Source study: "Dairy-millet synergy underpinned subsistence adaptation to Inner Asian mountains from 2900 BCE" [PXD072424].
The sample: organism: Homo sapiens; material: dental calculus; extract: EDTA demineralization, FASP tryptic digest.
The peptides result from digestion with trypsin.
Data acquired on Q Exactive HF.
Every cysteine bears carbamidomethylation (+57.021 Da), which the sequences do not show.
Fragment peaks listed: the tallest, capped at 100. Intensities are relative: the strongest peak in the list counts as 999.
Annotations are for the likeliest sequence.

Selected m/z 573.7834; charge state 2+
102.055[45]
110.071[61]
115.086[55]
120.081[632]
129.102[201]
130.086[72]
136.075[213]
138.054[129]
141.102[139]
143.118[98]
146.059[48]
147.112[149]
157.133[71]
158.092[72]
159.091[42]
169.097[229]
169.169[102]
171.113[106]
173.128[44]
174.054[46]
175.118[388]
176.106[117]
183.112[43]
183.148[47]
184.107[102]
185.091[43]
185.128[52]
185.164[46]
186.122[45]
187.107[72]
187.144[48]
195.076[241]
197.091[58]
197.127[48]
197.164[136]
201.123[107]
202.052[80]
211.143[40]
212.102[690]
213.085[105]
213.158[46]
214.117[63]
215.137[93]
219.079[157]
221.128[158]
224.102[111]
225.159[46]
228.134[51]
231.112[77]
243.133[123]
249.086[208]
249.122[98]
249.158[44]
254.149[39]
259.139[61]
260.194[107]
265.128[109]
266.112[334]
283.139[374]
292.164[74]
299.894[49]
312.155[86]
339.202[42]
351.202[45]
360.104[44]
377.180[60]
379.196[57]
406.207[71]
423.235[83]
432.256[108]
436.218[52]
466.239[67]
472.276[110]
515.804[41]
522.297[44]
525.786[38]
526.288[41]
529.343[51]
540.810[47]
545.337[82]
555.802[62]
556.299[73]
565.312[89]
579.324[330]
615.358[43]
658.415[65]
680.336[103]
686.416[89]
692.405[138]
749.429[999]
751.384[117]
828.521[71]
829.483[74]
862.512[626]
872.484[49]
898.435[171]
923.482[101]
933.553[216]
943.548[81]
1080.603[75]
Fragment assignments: 175.118: y1, 466.239: y4, 565.312: y5, 680.336: y6, 751.384: y7, 898.435: y8, 249.122: b2, 158.092: y1-NH3, 231.112: b2-H2O, 221.128: a2, 120.081: imm. F, 136.075: imm. Y
Match: FTFADVAGYR (confidence 99%)
Precursor mass error: +1.5 ppm
Share of listed intensity explained: 18%
Bonds covered: 6 of 9
Precursor neutral mass: 1145.552 Da